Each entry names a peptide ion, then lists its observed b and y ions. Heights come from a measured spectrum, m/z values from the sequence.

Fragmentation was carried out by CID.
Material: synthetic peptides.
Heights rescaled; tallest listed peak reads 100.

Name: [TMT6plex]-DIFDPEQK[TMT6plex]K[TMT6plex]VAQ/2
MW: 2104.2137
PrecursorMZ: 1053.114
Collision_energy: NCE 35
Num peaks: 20
345.197 9 b1
458.281 6 b2
580.382 3 y6 2+
605.350 7 b3
674.440 5 y4
693.429 100 y8 2+
716.398 2 b8 2+
720.377 99 b4
750.943 4 y9 2+
817.429 4 b5
824.477 5 y10 2+
881.019 5 y11 2+
895.027 15 b9 2+
946.472 24 b6
1031.698 5 y5
1074.531 2 b7
1159.756 5 y6
1385.852 42 y8
1500.879 2 y9
1647.947 1 y10

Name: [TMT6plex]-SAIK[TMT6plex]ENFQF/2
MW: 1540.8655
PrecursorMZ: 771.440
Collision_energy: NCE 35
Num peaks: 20
317.202 4 b1
388.239 5 b2
429.794 7 b4 2+
494.316 13 b5 2+
501.323 6 b3
521.282 2 y6 2+
551.337 25 b6 2+
555.256 1 y4
577.824 3 y7 2+
613.343 1 y8 2+
624.871 26 b7 2+
684.299 2 y5
688.901 100 b8 2+
858.581 3 b4
987.624 3 b5
1041.557 8 y6
1101.667 3 b6
1154.641 3 y7
1225.678 5 y8
1248.735 3 b7

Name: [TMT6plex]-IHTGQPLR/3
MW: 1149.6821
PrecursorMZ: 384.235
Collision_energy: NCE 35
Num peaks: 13
175.119 38 y1
193.132 12 y3 2+
240.660 38 b2 2+
291.184 50 b3 2+
319.695 50 b4 2+
336.195 38 y6 2+
343.254 25 b1
385.256 12 y3
480.313 100 b2
513.314 38 y4
570.336 50 y5
638.382 12 b4
671.383 12 y6

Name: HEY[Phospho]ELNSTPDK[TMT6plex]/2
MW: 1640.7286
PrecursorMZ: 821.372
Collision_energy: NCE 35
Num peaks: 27
267.109 5 b2
376.276 48 y1
433.658 3 b6 2+
445.743 5 y6 2+
491.303 4 y2
502.285 3 y7 2+
510.138 10 b3
527.698 2 b8 2+
566.806 1 y8 2+
576.224 5 b9 2+
588.355 100 y3
633.737 4 b10 2+
639.181 22 b4
688.321 7 y9 2+
689.403 26 y4
752.265 25 b5
752.842 14 y10 2+
776.435 44 y5
866.308 25 b6
890.478 29 y6
953.340 9 b7
1003.562 14 y7
1054.388 15 b8
1132.605 13 y8
1151.441 2 b9
1266.467 18 b10
1375.634 11 y9

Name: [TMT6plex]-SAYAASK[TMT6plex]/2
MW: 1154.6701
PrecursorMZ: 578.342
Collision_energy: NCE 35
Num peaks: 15
303.195 3 y4 2+
317.202 34 b1
376.276 94 y1
384.726 4 y5 2+
388.239 54 b2
420.245 3 y6 2+
463.308 55 y2
534.345 87 y3
551.303 100 b3
605.382 69 y4
622.340 51 b4
693.377 43 b5
768.445 77 y5
780.409 49 b6
839.482 59 y6

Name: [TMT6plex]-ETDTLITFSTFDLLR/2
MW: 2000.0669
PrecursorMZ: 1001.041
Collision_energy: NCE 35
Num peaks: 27
359.213 14 b1
401.287 37 y3
460.260 10 b2
499.769 4 y8 2+
516.314 4 y4
575.287 100 b3
663.382 6 y5
676.335 24 b4
713.901 2 y12 2+
764.430 8 y6
771.414 10 y13 2+
789.419 57 b5
851.462 16 y7
902.503 63 b6
1003.551 6 b7
1099.578 57 y9
1150.619 10 b8
1212.662 39 y10
1237.651 8 b9
1325.746 16 y11
1338.699 2 b10
1426.794 90 y12
1541.821 10 y13
1600.794 45 b12
1642.869 24 y14
1713.878 4 b13
1826.963 14 b14

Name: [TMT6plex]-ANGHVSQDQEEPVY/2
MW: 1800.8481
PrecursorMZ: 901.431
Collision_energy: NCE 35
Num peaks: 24
378.202 15 y3
415.250 2 b2
462.248 1 b7 2+
472.272 1 b3
507.245 2 y4
519.762 5 b8 2+
583.791 6 b9 2+
609.331 6 b4
648.312 25 b10 2+
708.399 21 b5
712.834 100 b11 2+
761.360 34 b12 2+
764.346 3 y6
795.431 5 b6
810.894 85 b13 2+
879.373 12 y7
923.490 7 b7
1007.432 1 y8
1038.517 19 b8
1094.464 4 y9
1166.575 6 b9
1193.532 1 y10
1295.618 14 b10
1424.660 52 b11